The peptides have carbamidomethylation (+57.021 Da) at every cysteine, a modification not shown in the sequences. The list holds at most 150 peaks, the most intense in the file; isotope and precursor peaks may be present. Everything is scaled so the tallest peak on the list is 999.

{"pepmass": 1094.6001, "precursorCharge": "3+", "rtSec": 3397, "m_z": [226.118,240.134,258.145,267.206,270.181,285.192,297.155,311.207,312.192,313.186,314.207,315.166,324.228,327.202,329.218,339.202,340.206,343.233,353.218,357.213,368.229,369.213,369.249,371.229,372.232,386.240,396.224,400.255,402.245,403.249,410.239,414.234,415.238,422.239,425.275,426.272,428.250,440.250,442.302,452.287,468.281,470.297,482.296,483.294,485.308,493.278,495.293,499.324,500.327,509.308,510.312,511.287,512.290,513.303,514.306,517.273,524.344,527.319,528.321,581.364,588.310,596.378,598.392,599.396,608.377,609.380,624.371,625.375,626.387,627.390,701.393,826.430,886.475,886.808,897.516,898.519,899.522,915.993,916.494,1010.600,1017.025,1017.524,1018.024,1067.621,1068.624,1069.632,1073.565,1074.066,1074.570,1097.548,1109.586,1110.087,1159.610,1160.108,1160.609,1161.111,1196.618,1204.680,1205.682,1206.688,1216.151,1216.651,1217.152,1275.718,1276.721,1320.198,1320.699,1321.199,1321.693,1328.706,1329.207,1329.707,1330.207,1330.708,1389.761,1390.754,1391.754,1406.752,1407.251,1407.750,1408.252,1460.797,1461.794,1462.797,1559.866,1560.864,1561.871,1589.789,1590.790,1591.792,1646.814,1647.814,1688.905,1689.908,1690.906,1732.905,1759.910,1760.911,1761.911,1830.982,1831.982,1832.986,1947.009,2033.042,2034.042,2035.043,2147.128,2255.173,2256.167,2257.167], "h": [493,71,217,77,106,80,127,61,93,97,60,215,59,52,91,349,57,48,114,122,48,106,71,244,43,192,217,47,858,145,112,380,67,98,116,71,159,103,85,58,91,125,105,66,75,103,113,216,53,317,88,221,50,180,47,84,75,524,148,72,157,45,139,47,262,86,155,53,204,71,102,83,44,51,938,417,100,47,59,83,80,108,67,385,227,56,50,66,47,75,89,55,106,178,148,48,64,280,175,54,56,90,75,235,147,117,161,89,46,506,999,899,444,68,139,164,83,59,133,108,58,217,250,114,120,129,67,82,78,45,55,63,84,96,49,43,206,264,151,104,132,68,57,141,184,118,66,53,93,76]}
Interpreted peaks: 402.25 y4, 517.27 y5 +D, 588.31 y6 +A, 701.39 y7 +I, 897.52 y9 +PV, 1010.60 y10 +I, 1067.62 y11 +G, 1204.68 y12 +H, 1275.72 y13 +A, 1389.76 y14 +N, 1460.80 y15 +A, 1559.87 y16 +V, 1688.91 y17 +E, 1830.98 y19 +AA, 915.99 y19++, 2033.04 y21 +SD, 1017.03 y21++, 1073.57 y22++ +I, 1159.61 y24++ +TA, 1216.15 y25++ +I, 1328.71 y27++ +PQ, 1406.75 y29++ +GV, 314.21 b3 +IVT, 371.23 b4 +G, 470.30 b5 +V, 527.32 b6 +G, 626.39 b7 +V, 1320.20 y27-NH3++, 353.22 b4-H2O, 452.29 b5-H2O, 509.31 b6-H2O, 608.38 b7-H2O, 2255.17 b24-NH3, 343.23 a4, 442.30 a5, 499.32 a6, 598.39 a7, 226.12 int(PQ), 240.13 int(VTG-H2O), 258.15 int(VTG), 313.19 int(GVGV), 315.17 int(TGVG), 339.20 int(PQI), 357.21 int(VTGV), 414.23 int(QITA), 440.25 int(PQIT), 511.29 int(PQITA), 624.37 int(PQITAI), 340.21 int(PQI) iso1, 372.23 b4 iso1, 403.25 y4 iso1, 415.24 int(QITA) iso1, 500.33 a6 iso1, 510.31 b6-H2O iso1, 512.29 int(PQITA) iso1, 528.32 b6 iso1, 599.40 a7 iso1, 609.38 b7-H2O iso1, 625.38 int(PQITAI) iso1, 627.39 b7 iso1, 898.52 y9 iso1, 899.52 y9 iso2, 916.49 y19++ iso1, 1017.52 y21++ iso1, 1018.02 y21++ iso2, 1068.62 y11 iso1, 1069.63 y11 iso2, 1074.07 y22++ iso1, 1074.57 y22++ iso2, 1160.11 y24++ iso1, 1160.61 y24++ iso2, 1161.11 y24++ iso3, 1205.68 y12 iso1, 1206.69 y12 iso2, 1216.65 y25++ iso1, 1217.15 y25++ iso2, 1276.72 y13 iso1, 1320.70 y27-NH3++ iso1, 1321.20 y27-NH3++ iso2, 1321.69 y27-NH3++ iso3, 1329.21 y27++ iso1, 1329.71 y27++ iso2, 1330.21 y27++ iso3, 1390.75 y14 iso1, 1391.75 y14 iso2, 1407.25 y29++ iso1, 1407.75 y29++ iso2, 1408.25 y29++ iso3, 1461.79 y15 iso1, 1462.80 y15 iso2, 1560.86 y16 iso1, 1561.87 y16 iso2, 1689.91 y17 iso1, 1690.91 y17 iso2, 1831.98 y19 iso1, 1832.99 y19 iso2, 2034.04 y21 iso1, 2035.04 y21 iso2, 2256.17 b24-NH3 iso1, 2257.17 b24-NH3 iso2
Shortlist:
* IVTGVGVPQITAISDAAEVANAHGIPVIADGGIR, probability 0.99
Modified residues: none
Molecular formula: C144H241N41O46
Theoretical neutral mass: 3280.7779 Da
Mass error: +0.2 ppm
Backbone bonds with an ion: 23 of 33
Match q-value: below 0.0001
Protein match: Inosine-5'-monophosphate dehydrogenase (guaB, B6EGZ5)
Protein positions: 309-342
Measured neutral mass: 3280.778 Da
Residues the ladder does not order: I1-T3, P8-Q9, T11-A12, S14-D15, P26-V27, G31-R34

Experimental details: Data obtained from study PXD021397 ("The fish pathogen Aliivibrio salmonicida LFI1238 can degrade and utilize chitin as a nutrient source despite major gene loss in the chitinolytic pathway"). The biological source of the sample is Aliivibrio salmonicida LFI1238. Sample details: strain: LFI1238; medium: minimal medium with 1% beta-chitin as sole carbon source; time: mid-exponential phase. Protein cleavage by trypsin. Run on Q Exactive, fragmented with HCD.